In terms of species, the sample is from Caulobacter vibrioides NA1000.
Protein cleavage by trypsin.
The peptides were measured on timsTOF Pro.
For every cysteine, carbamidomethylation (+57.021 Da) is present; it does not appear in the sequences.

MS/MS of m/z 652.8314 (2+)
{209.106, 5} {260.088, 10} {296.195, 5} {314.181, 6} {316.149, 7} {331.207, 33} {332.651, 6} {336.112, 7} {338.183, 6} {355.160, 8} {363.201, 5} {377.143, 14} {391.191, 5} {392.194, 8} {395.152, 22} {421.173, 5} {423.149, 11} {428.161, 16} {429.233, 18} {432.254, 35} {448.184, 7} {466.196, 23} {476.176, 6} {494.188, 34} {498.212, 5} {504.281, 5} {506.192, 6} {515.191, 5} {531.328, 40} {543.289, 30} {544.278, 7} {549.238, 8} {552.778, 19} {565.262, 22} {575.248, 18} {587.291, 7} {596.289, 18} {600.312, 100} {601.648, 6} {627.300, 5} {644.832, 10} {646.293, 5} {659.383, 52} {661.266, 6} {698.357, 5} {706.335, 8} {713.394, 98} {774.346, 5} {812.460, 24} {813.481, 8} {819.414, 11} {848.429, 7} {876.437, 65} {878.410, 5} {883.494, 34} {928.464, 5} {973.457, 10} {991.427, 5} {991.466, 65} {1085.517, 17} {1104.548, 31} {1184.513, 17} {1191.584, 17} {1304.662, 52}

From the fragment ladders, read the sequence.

The precursor ion (m/z 652.8314, charge 2+) has a neutral mass of 1303.648 Da.

From a start of water plus a proton (19.018), the y ions read from the C-terminal end:
y(n) 331.207: +312.189 = a mass that would fit R + R
y(n) 432.254: +101.047 = T
y(n) 531.328: +99.074 = V
y(n) 659.383: +128.055 = Q
y(n) 819.414: +160.031 = C(+57.02)
y(n) 876.437: +57.023 = G
y(n) 991.466: +115.029 = D
y(n) 1104.548: +113.082 = L/I
y(n) 1191.584: +87.036 = S
Mass difference, last y ion to MH+: 113.07 = L/I

b ladder (N-terminus first), start = proton (1.007):
b(n) 429.233: +428.226 = an unread stretch
b(n) 646.293: +217.060 = perhaps C(+57.02) + G (order unknown)
b(n) 774.346: +128.053 = Q

These singly charged ions give only part of the sequence: LSLDGCQVT(312.189 Da). L is written for L/I.

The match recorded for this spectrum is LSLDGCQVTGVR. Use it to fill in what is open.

312.189 Da is GVR, whose residues add up to 312.191.
Calculated mass 1303.655 Da; observed 1303.648 Da.

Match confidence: 0.99
Peak labels:
ion	m/z
y3	331.207
y4	432.254
y5	531.328
y6	659.383
y7	819.414
y8	876.437
y9	991.466
y10	1104.548
y10^2	552.778
y11	1191.584
y11^2	596.289
b4	429.233
b6	646.293
b7	774.346
y3-NH3	314.181
y9-H2O	973.457
y11-H2O^2	587.291
b3-H2O	296.195
precursor	1304.662
internal SLD	316.149